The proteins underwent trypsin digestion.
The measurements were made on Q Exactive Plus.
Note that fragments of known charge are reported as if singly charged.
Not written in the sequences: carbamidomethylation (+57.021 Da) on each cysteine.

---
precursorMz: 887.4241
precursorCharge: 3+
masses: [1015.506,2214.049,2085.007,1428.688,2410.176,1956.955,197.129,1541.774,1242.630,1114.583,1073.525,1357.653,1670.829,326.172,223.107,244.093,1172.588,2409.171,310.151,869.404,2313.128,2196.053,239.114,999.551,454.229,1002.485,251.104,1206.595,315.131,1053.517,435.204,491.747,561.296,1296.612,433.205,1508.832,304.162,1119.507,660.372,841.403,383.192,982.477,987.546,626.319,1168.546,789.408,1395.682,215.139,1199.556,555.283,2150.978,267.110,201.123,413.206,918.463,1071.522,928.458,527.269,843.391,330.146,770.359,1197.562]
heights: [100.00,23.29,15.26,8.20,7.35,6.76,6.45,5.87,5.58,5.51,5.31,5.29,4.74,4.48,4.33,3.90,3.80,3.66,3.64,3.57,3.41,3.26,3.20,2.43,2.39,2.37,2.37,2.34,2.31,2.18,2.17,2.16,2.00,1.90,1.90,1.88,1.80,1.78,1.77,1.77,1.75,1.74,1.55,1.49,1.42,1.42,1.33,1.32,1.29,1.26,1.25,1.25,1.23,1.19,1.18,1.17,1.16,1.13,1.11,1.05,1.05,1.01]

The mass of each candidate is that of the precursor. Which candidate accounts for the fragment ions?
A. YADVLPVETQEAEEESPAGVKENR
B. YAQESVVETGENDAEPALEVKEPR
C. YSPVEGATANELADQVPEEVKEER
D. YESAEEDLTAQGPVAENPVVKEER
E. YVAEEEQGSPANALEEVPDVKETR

Answer: C

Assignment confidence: very high, 99%
Ions assigned:
int(PV): 197.129
a2: 223.107
int(NE): 244.093
b2: 251.104
y2: 304.162
int(ANE): 315.131
int(PVE): 326.172
b3-H2O: 330.146
int(PVEG): 383.192
int(SPVE): 413.206
y3: 433.205
int(QVPE): 454.229
y4: 561.296
y5: 660.372
y6: 789.408
y7: 918.463
y16++: 928.458
y8: 1015.506
y9: 1114.583
b11: 1119.507
y10: 1242.630
y11: 1357.653
y12: 1428.688
y13: 1541.774
y14: 1670.829
y17: 1956.955
y19: 2085.007
y20-H2O: 2196.053
y20: 2214.049
y21: 2313.128
y22: 2410.176